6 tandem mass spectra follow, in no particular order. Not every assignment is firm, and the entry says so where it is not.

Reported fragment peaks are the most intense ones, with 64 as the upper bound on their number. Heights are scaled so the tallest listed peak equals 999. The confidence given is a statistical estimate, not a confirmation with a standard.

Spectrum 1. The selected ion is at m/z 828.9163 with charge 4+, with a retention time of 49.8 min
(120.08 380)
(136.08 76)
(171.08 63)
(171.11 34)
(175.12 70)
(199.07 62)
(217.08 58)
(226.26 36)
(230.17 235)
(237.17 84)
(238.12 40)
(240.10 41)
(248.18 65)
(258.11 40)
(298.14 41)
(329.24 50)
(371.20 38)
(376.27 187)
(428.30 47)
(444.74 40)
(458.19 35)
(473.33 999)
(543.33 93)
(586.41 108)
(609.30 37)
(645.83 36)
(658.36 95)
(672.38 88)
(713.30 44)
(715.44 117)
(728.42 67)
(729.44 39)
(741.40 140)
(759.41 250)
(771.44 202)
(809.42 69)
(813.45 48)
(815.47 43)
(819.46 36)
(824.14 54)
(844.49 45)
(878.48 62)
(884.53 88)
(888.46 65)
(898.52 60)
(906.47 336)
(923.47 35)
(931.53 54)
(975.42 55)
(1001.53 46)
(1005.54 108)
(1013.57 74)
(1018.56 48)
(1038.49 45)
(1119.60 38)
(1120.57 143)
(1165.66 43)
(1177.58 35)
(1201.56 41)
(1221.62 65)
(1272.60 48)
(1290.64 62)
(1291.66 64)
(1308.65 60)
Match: (tmt)-VVDESFVDTSPTGPSSADATTSSEELPK(tmt) at M+1 - very strong
Order taken from the database: P11-T20
Peaks accounted for:
(120.08 380) (immonium F)
(136.08 76) (unassigned)
(171.08 63) (unassigned)
(171.11 34) (unassigned)
(175.12 70) (unassigned)
(199.07 62) (int ES-H2O)
(217.08 58) (int ES)
(226.26 36) (unassigned)
(230.17 235) (intact tag)
(237.17 84) (y2^2)
(238.12 40) (unassigned)
(240.10 41) (unassigned)
(248.18 65) (unassigned)
(258.11 40) (int ADA)
(298.14 41) (unassigned)
(329.24 50) (b1)
(371.20 38) (unassigned)
(376.27 187) (y1)
(428.30 47) (b2)
(444.74 40) (unassigned)
(458.19 35) (int PSSAD)
(473.33 999) (y2)
(543.33 93) (b3)
(586.41 108) (y3)
(609.30 37) (unassigned)
(645.83 36) (unassigned)
(658.36 95) (unassigned)
(672.38 88) (b4)
(713.30 44) (unassigned)
(715.44 117) (y4)
(728.42 67) (unassigned)
(729.44 39) (unassigned)
(741.40 140) (b5-H2O)
(759.41 250) (b5)
(771.44 202) (unassigned)
(809.42 69) (unassigned)
(813.45 48) (unassigned)
(815.47 43) (unassigned)
(819.46 36) (unassigned)
(824.14 54) (unassigned)
(844.49 45) (y5)
(878.48 62) (a6)
(884.53 88) (unassigned)
(888.46 65) (b6-H2O)
(898.52 60) (unassigned)
(906.47 336) (b6)
(923.47 35) (unassigned)
(931.53 54) (y6)
(975.42 55) (unassigned)
(1001.53 46) (y7-NH3)
(1005.54 108) (b7)
(1013.57 74) (unassigned)
(1018.56 48) (y7)
(1038.49 45) (unassigned)
(1119.60 38) (y8)
(1120.57 143) (b8)
(1165.66 43) (unassigned)
(1177.58 35) (unassigned)
(1201.56 41) (unassigned)
(1221.62 65) (b9)
(1272.60 48) (unassigned)
(1290.64 62) (b10-H2O)
(1291.66 64) (unassigned)
(1308.65 60) (b10)

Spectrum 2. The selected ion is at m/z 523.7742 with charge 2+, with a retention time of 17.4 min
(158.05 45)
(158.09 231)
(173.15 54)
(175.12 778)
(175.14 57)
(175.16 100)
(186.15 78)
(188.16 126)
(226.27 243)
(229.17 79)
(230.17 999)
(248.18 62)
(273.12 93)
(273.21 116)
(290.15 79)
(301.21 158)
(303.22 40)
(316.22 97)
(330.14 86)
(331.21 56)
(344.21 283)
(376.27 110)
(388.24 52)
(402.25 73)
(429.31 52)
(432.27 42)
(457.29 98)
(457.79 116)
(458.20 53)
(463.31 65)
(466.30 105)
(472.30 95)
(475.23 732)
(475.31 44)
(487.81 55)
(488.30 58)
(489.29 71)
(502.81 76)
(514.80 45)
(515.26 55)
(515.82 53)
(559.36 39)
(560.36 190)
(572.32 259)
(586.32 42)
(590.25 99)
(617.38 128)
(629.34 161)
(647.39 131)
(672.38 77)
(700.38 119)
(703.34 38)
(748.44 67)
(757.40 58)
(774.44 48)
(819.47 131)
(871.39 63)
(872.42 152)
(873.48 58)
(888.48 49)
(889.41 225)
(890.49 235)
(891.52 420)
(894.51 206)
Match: (tmt)-NLN(deam)GAGDR - very strong
Order taken from the database: none
Peaks accounted for:
(158.05 45) (unassigned)
(158.09 231) (y1-NH3)
(173.15 54) (unassigned)
(175.12 778) (y1)
(175.14 57) (unassigned)
(175.16 100) (unassigned)
(186.15 78) (unassigned)
(188.16 126) (unassigned)
(226.27 243) (unassigned)
(229.17 79) (unassigned)
(230.17 999) (intact tag)
(248.18 62) (unassigned)
(273.12 93) (y2-NH3)
(273.21 116) (unassigned)
(290.15 79) (y2)
(301.21 158) (unassigned)
(303.22 40) (unassigned)
(316.22 97) (a1)
(330.14 86) (y3-NH3)
(331.21 56) (unassigned)
(344.21 283) (b1)
(376.27 110) (unassigned)
(388.24 52) (unassigned)
(402.25 73) (unassigned)
(429.31 52) (a2)
(432.27 42) (unassigned)
(457.29 98) (b2)
(457.79 116) (unassigned)
(458.20 53) (y5-NH3)
(463.31 65) (unassigned)
(466.30 105) (unassigned)
(472.30 95) (unassigned)
(475.23 732) (y5)
(475.31 44) (unassigned)
(487.81 55) (unassigned)
(488.30 58) (unassigned)
(489.29 71) (unassigned)
(502.81 76) (unassigned)
(514.80 45) (unassigned)
(515.26 55) (precursor-NH3^2)
(515.82 53) (unassigned)
(559.36 39) (unassigned)
(560.36 190) (unassigned)
(572.32 259) (b3)
(586.32 42) (unassigned)
(590.25 99) (y6)
(617.38 128) (unassigned)
(629.34 161) (b4)
(647.39 131) (unassigned)
(672.38 77) (a5)
(700.38 119) (b5)
(703.34 38) (y7)
(748.44 67) (unassigned)
(757.40 58) (b6)
(774.44 48) (unassigned)
(819.47 131) (unassigned)
(871.39 63) (unassigned)
(872.42 152) (unassigned)
(873.48 58) (unassigned)
(888.48 49) (unassigned)
(889.41 225) (unassigned)
(890.49 235) (unassigned)
(891.52 420) (unassigned)
(894.51 206) (unassigned)

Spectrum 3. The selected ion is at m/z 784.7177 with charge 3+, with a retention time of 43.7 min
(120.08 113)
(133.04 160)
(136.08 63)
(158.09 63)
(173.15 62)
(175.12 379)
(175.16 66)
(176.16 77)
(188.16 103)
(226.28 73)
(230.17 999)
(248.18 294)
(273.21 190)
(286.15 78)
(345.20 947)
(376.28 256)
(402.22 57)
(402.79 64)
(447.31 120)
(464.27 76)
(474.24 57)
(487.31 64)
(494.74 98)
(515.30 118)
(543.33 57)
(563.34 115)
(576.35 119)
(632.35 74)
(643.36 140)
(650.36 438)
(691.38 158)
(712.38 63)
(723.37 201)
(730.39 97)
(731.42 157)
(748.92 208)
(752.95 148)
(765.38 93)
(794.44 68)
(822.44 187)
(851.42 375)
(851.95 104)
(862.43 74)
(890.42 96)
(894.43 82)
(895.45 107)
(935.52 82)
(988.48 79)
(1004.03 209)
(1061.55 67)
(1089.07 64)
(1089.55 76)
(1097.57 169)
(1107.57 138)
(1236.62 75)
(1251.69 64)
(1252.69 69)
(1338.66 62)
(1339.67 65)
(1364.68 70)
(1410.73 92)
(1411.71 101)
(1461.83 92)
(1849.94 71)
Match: (tmt)-FSVC(cam)VLGDQ(deam)QHC(cam)DEAK(tmt) - strong; (tmt)-FSVC(cam)VLGDQQ(deam)HC(cam)DEAK(tmt) - very weak
The fragments leave the site open.
Order taken from the database: F1-S2, G7-D8
Peaks accounted for for the first candidate:
(120.08 113) (immonium F)
(133.04 160) (immonium C(cam))
(136.08 63) (unassigned)
(158.09 63) (unassigned)
(173.15 62) (unassigned)
(175.12 379) (unassigned)
(175.16 66) (unassigned)
(176.16 77) (unassigned)
(188.16 103) (unassigned)
(226.28 73) (unassigned)
(230.17 999) (intact tag)
(248.18 294) (unassigned)
(273.21 190) (unassigned)
(286.15 78) (unassigned)
(345.20 947) (unassigned)
(376.28 256) (y1)
(402.22 57) (unassigned)
(402.79 64) (unassigned)
(447.31 120) (y2)
(464.27 76) (b2)
(474.24 57) (unassigned)
(487.31 64) (unassigned)
(494.74 98) (y6^2)
(515.30 118) (unassigned)
(543.33 57) (unassigned)
(563.34 115) (b3)
(576.35 119) (y3)
(632.35 74) (unassigned)
(643.36 140) (unassigned)
(650.36 438) (unassigned)
(691.38 158) (y4)
(712.38 63) (unassigned)
(723.37 201) (b4)
(730.39 97) (unassigned)
(731.42 157) (unassigned)
(748.92 208) (unassigned)
(752.95 148) (unassigned)
(765.38 93) (unassigned)
(794.44 68) (a5)
(822.44 187) (b5)
(851.42 375) (y5)
(851.95 104) (unassigned)
(862.43 74) (unassigned)
(890.42 96) (unassigned)
(894.43 82) (unassigned)
(895.45 107) (unassigned)
(935.52 82) (b6)
(988.48 79) (y6)
(1004.03 209) (unassigned)
(1061.55 67) (unassigned)
(1089.07 64) (unassigned)
(1089.55 76) (b8-H2O)
(1097.57 169) (unassigned)
(1107.57 138) (b8)
(1236.62 75) (b9)
(1251.69 64) (unassigned)
(1252.69 69) (unassigned)
(1338.66 62) (unassigned)
(1339.67 65) (unassigned)
(1364.68 70) (b10)
(1410.73 92) (unassigned)
(1411.71 101) (unassigned)
(1461.83 92) (unassigned)
(1849.94 71) (unassigned)

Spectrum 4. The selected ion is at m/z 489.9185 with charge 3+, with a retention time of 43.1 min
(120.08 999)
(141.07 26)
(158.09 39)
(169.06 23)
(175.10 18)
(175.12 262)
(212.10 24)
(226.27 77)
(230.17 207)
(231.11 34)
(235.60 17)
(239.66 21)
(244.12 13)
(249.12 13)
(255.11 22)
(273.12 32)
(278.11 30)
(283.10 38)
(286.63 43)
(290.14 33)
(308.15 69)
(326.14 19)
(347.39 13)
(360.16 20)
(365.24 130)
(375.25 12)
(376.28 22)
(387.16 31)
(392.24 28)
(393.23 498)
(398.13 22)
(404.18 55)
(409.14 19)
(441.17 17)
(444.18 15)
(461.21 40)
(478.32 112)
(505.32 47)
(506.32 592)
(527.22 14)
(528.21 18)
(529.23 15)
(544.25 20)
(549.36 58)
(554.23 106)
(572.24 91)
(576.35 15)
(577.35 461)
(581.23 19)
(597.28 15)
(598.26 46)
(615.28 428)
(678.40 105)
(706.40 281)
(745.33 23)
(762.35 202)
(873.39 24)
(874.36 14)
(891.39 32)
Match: (tmt)-YLAEFAT(-h2o)GNDR - strong
Order taken from the database: none
Peaks accounted for:
(120.08 999) (immonium F)
(141.07 26) (int T(-h2o)G)
(158.09 39) (y1-NH3)
(169.06 23) (unassigned)
(175.10 18) (unassigned)
(175.12 262) (y1)
(212.10 24) (int AT(-h2o)G)
(226.27 77) (unassigned)
(230.17 207) (intact tag)
(231.11 34) (unassigned)
(235.60 17) (unassigned)
(239.66 21) (unassigned)
(244.12 13) (unassigned)
(249.12 13) (unassigned)
(255.11 22) (int T(-h2o)GN)
(273.12 32) (y2-NH3)
(278.11 30) (unassigned)
(283.10 38) (unassigned)
(286.63 43) (unassigned)
(290.14 33) (y2)
(308.15 69) (y6^2)
(326.14 19) (int AT(-h2o)GN)
(347.39 13) (unassigned)
(360.16 20) (unassigned)
(365.24 130) (a1)
(375.25 12) (unassigned)
(376.28 22) (unassigned)
(387.16 31) (y3-NH3)
(392.24 28) (unassigned)
(393.23 498) (b1)
(398.13 22) (unassigned)
(404.18 55) (y3)
(409.14 19) (unassigned)
(441.17 17) (unassigned)
(444.18 15) (y4-NH3)
(461.21 40) (y4)
(478.32 112) (a2)
(505.32 47) (unassigned)
(506.32 592) (b2)
(527.22 14) (y5-NH3)
(528.21 18) (unassigned)
(529.23 15) (unassigned)
(544.25 20) (y5)
(549.36 58) (a3)
(554.23 106) (unassigned)
(572.24 91) (unassigned)
(576.35 15) (unassigned)
(577.35 461) (b3)
(581.23 19) (unassigned)
(597.28 15) (unassigned)
(598.26 46) (y6-NH3)
(615.28 428) (y6)
(678.40 105) (a4)
(706.40 281) (b4)
(745.33 23) (y7-NH3)
(762.35 202) (y7)
(873.39 24) (y8-H2O)
(874.36 14) (y8-NH3)
(891.39 32) (y8)

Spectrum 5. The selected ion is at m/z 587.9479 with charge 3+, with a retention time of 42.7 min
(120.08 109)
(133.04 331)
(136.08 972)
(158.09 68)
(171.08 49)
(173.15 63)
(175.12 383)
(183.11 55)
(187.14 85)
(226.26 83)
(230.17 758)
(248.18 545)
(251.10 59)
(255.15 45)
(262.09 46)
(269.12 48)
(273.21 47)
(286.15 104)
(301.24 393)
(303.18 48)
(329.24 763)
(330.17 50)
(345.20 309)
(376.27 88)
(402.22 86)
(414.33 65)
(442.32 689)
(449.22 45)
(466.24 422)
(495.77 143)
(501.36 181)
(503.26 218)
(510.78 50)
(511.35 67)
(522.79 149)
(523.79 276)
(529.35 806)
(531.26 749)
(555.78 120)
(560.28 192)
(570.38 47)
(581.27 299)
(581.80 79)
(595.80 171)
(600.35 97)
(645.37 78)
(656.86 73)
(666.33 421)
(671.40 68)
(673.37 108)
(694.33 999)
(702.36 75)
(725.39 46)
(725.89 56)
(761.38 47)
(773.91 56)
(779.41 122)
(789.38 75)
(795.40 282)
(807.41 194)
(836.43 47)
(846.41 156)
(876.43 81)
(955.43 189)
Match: (tmt)-N(deam)GEYLC(cam)TLDYQR - very strong
Order taken from the database: T7-L8
Peaks accounted for:
(120.08 109) (unassigned)
(133.04 331) (immonium C(cam))
(136.08 972) (immonium Y)
(158.09 68) (y1-NH3)
(171.08 49) (unassigned)
(173.15 63) (unassigned)
(175.12 383) (y1)
(183.11 55) (unassigned)
(187.14 85) (unassigned)
(226.26 83) (unassigned)
(230.17 758) (intact tag)
(248.18 545) (unassigned)
(251.10 59) (unassigned)
(255.15 45) (unassigned)
(262.09 46) (unassigned)
(269.12 48) (unassigned)
(273.21 47) (unassigned)
(286.15 104) (y2-NH3)
(301.24 393) (unassigned)
(303.18 48) (y2)
(329.24 763) (unassigned)
(330.17 50) (int TLD)
(345.20 309) (b1)
(376.27 88) (unassigned)
(402.22 86) (b2)
(414.33 65) (unassigned)
(442.32 689) (unassigned)
(449.22 45) (y3-NH3)
(466.24 422) (y3)
(495.77 143) (unassigned)
(501.36 181) (unassigned)
(503.26 218) (a3)
(510.78 50) (unassigned)
(511.35 67) (unassigned)
(522.79 149) (unassigned)
(523.79 276) (unassigned)
(529.35 806) (unassigned)
(531.26 749) (b3)
(555.78 120) (unassigned)
(560.28 192) (unassigned)
(570.38 47) (unassigned)
(581.27 299) (y4)
(581.80 79) (unassigned)
(595.80 171) (unassigned)
(600.35 97) (unassigned)
(645.37 78) (unassigned)
(656.86 73) (unassigned)
(666.33 421) (a4)
(671.40 68) (unassigned)
(673.37 108) (unassigned)
(694.33 999) (b4)
(702.36 75) (unassigned)
(725.39 46) (unassigned)
(725.89 56) (unassigned)
(761.38 47) (unassigned)
(773.91 56) (unassigned)
(779.41 122) (a5)
(789.38 75) (unassigned)
(795.40 282) (y6)
(807.41 194) (b5)
(836.43 47) (unassigned)
(846.41 156) (unassigned)
(876.43 81) (unassigned)
(955.43 189) (y7)

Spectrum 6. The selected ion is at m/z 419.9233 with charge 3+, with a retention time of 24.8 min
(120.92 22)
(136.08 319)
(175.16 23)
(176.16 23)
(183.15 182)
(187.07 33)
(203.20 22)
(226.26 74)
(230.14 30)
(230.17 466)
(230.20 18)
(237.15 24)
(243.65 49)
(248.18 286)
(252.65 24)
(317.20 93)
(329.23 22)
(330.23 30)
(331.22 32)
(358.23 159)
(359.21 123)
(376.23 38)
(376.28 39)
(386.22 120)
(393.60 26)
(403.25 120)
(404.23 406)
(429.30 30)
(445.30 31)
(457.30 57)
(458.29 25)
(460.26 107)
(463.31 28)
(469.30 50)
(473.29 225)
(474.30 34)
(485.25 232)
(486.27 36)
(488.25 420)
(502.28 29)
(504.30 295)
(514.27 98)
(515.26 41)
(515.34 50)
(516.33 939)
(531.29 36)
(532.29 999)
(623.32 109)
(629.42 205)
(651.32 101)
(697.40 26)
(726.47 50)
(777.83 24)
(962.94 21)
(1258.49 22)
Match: (tmt)-SSQPLAS(-h2o)K(tmt) - moderate
Peaks accounted for:
(120.92 22) (unassigned)
(136.08 319) (unassigned)
(175.16 23) (unassigned)
(176.16 23) (unassigned)
(183.15 182) (unassigned)
(187.07 33) (unassigned)
(203.20 22) (unassigned)
(226.26 74) (unassigned)
(230.14 30) (unassigned)
(230.17 466) (intact tag)
(230.20 18) (unassigned)
(237.15 24) (unassigned)
(243.65 49) (unassigned)
(248.18 286) (unassigned)
(252.65 24) (unassigned)
(317.20 93) (b1)
(329.23 22) (unassigned)
(330.23 30) (unassigned)
(331.22 32) (unassigned)
(358.23 159) (unassigned)
(359.21 123) (unassigned)
(376.23 38) (unassigned)
(376.28 39) (unassigned)
(386.22 120) (b2-H2O)
(393.60 26) (unassigned)
(403.25 120) (unassigned)
(404.23 406) (b2)
(429.30 30) (unassigned)
(445.30 31) (y2)
(457.30 57) (unassigned)
(458.29 25) (unassigned)
(460.26 107) (unassigned)
(463.31 28) (unassigned)
(469.30 50) (unassigned)
(473.29 225) (unassigned)
(474.30 34) (unassigned)
(485.25 232) (unassigned)
(486.27 36) (unassigned)
(488.25 420) (unassigned)
(502.28 29) (unassigned)
(504.30 295) (a3)
(514.27 98) (unassigned)
(515.26 41) (unassigned)
(515.34 50) (unassigned)
(516.33 939) (y3)
(531.29 36) (unassigned)
(532.29 999) (b3)
(623.32 109) (unassigned)
(629.42 205) (y4)
(651.32 101) (unassigned)
(697.40 26) (unassigned)
(726.47 50) (y5)
(777.83 24) (unassigned)
(962.94 21) (unassigned)
(1258.49 22) (unassigned)

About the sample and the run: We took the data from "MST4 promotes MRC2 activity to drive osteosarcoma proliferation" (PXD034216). Origin (species): Homo sapiens. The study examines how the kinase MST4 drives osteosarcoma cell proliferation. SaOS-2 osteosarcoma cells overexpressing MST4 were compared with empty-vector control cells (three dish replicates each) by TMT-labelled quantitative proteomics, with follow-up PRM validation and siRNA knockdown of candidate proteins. Sample conditions: strain: SaOS-2; material: osteosarcoma cells; tmt mix: MST4 overexpression and empty vector control, three replicates each. The proteins were cleaved with trypsin. Fragmentation was carried out by HCD, with Orbitrap Fusion as the instrument.